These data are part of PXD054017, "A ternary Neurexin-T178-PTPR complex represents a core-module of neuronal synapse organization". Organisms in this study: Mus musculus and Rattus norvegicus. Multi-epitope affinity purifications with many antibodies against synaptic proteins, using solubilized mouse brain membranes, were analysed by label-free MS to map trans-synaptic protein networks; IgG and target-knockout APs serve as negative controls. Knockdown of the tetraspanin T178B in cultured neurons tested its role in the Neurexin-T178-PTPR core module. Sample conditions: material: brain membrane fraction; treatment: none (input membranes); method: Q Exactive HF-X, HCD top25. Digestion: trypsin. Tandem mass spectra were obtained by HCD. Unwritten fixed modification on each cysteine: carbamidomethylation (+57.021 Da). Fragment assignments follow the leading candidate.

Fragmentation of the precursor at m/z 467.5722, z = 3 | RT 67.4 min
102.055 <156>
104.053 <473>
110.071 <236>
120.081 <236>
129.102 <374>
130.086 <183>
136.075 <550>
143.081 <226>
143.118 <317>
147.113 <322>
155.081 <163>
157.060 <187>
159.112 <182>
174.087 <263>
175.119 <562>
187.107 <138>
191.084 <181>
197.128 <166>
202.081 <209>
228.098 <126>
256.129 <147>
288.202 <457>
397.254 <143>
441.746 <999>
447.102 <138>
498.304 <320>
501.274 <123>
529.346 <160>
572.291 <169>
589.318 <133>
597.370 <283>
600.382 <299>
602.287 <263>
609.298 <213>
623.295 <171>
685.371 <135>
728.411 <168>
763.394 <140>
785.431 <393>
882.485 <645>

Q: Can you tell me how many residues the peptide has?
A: The peptide has 13 residues.

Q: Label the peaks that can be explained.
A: {"immonium M": 104.05, "immonium H": 110.07, "y1-H2O": 129.10, "y1-NH3": 130.09, "y1": 147.11, "internal-PG": 155.08, "internal-SV-CO": 159.11, "a2": 174.09, "internal-SV": 187.11, "b2": 202.08, "y3": 397.25, "y8²⁺": 441.75, "y4": 498.30, "y5": 597.37, "internal-PGMVTH": 623.30, "y6": 728.41, "y7": 785.43, "y8": 882.49}

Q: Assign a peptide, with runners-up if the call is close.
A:
1. NSVSMPGMVTHIK (prob. 99%)

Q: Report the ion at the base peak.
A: m/z 441.746, ion y8²⁺, the last 8 residues (PGMVTHIK), charge 2+.

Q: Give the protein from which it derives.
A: Triple functional domain protein (Trio, Q0KL02, Mus musculus), residues 1091 to 1103 (shared; other genes: 1).

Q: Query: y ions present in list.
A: y1, y3, y4, y5, y6, y7 and y8.

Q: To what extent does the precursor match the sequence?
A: We calculate m/z 467.5723, so the error is -0.3 ppm.